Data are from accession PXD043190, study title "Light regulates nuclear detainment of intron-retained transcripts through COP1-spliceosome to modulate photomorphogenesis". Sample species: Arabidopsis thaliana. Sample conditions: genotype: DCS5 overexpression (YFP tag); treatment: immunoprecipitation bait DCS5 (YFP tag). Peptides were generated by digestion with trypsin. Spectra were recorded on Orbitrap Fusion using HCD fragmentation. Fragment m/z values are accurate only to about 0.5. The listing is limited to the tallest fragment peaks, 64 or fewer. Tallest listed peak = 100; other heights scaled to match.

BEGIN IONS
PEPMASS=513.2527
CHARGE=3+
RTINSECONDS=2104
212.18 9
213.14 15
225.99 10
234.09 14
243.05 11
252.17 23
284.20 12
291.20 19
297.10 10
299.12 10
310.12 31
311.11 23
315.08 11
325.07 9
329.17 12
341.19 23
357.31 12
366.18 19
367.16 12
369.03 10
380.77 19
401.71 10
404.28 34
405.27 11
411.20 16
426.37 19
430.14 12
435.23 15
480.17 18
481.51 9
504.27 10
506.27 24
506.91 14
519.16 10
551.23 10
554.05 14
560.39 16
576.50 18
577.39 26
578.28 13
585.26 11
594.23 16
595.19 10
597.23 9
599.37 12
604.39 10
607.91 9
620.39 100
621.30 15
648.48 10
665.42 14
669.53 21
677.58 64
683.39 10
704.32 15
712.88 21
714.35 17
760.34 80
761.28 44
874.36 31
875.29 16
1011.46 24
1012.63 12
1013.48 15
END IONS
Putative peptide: LANPMHNPSGDLGSK
Confidence: 0.99
Also possible: none
Calculated monoisotopic mass: 1536.7355 Da; Explained intensity: 43%; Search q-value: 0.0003; From protein: Uncharacterized protein (At2g21195, A0A1P8AZE1); Residues: 97-111; Neutral mass: 1536.736 Da
Identified fragments:
m/z 234.09: y2
m/z 291.20: y3
m/z 404.28: y4
m/z 519.16: y5
m/z 760.34: y8
m/z 874.36: y9
m/z 1011.46: y10
m/z 506.27: y10^2
m/z 620.39: y12^2
m/z 677.58: y13^2
m/z 712.88: y14^2
m/z 299.12: b3
m/z 380.77: y8^2 or b7-18^2
m/z 405.27: y4 13C
m/z 761.28: y8 13C
m/z 1012.63: y10 13C